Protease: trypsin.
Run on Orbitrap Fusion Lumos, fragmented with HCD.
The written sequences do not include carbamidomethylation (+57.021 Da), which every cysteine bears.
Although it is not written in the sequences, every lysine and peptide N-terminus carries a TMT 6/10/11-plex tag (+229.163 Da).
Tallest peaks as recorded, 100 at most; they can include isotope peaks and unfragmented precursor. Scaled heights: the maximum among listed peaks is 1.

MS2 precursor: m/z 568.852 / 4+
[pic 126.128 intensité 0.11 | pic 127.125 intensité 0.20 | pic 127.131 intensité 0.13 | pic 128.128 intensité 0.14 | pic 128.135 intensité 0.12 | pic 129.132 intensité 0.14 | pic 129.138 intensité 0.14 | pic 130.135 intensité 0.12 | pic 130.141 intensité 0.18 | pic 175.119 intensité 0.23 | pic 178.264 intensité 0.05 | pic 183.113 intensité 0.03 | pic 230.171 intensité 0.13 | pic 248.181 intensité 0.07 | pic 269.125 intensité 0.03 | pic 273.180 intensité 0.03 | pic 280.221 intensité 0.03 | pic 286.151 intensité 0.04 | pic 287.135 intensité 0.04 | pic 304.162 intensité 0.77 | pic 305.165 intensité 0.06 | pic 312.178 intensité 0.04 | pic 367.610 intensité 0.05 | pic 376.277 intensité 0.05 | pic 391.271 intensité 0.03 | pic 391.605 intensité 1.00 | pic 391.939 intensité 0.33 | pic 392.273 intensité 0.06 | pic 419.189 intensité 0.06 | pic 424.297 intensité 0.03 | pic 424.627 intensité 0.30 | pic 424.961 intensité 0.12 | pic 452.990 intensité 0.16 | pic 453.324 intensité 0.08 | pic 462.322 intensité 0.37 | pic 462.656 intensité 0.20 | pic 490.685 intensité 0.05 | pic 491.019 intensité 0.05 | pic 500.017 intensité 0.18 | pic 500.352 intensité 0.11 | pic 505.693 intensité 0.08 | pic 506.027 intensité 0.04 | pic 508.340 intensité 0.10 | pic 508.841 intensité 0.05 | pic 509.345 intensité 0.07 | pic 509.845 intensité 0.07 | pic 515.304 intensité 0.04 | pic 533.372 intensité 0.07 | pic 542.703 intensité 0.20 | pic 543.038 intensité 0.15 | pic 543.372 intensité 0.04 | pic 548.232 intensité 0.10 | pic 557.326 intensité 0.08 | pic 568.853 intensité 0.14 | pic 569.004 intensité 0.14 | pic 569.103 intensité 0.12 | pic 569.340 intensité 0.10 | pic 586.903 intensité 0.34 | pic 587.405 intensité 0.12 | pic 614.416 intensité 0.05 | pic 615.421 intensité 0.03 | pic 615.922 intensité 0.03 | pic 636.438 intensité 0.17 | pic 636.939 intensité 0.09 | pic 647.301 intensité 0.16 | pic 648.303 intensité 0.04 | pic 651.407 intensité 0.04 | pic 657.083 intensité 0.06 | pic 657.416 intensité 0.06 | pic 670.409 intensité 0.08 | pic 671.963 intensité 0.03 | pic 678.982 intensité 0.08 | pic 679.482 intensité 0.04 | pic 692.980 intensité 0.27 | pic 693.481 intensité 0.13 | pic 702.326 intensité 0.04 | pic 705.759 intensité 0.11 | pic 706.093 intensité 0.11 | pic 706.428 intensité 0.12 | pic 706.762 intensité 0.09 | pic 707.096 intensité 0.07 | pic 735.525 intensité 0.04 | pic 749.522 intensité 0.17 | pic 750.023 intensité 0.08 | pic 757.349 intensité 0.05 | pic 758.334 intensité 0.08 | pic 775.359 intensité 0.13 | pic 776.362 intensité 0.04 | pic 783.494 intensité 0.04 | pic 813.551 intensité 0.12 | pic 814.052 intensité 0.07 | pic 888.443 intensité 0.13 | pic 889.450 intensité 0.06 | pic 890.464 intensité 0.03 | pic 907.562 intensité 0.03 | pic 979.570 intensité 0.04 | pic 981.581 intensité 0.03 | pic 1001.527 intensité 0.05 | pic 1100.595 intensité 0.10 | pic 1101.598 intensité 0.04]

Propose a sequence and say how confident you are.
KLKDVLLQVEDER, secure, 99%

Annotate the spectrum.
175.119 = y1; 304.162 = y2; 419.189 = y3; 548.232 = y4; 647.301 = y5; 775.359 = y6; 888.443 = y7; 1001.527 = y8; 1100.595 = y9; 586.903 = b4²⁺; 391.605 = b4³⁺; 636.438 = b5²⁺; 424.627 = b5³⁺; 692.980 = b6²⁺; 462.322 = b6³⁺; 749.522 = b7²⁺; 500.017 = b7³⁺; 813.551 = b8²⁺; 542.703 = b8³⁺; 657.083 = b11³⁺; 286.151 = y2-H2O; 287.135 = y2-NH3; 757.349 = y6-H2O; 758.334 = y6-NH3; 568.853 = p⁴⁺; 230.171 = whole tag; 126.128 = reporter ion; 127.125 = reporter ion; 127.131 = reporter ion; 128.128 = reporter ion; 128.135 = reporter ion; 129.132 = reporter ion; 129.138 = reporter ion; 130.135 = reporter ion; 130.141 = reporter ion; 305.165 = y2 iso1; 391.939 = b4³⁺ iso1; 392.273 = b4³⁺ iso2; 424.961 = b5³⁺ iso1; 462.656 = b6³⁺ iso1; 500.352 = b7³⁺ iso1; 543.038 = b8³⁺ iso1; 543.372 = b8³⁺ iso2; 569.103 = p⁴⁺ iso1; 587.405 = b4²⁺ iso1; 636.939 = b5²⁺ iso1; 648.303 = y5 iso1; 657.416 = b11³⁺ iso1; 693.481 = b6²⁺ iso1; 750.023 = b7²⁺ iso1; 776.362 = y6 iso1; 814.052 = b8²⁺ iso1; 889.450 = y7 iso1; 1101.598 = y9 iso1

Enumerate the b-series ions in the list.
b4, b5, b6, b7, b8 and b11.

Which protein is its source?
Myosin-9 (H671_2g5970, A0A061IEH1), residues 1872 to 1884 (shared; other genes: 2).

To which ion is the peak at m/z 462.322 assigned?
Identity of m/z 462.322: b6³⁺ - the first 6 residues (KLKDVL), charge 3+.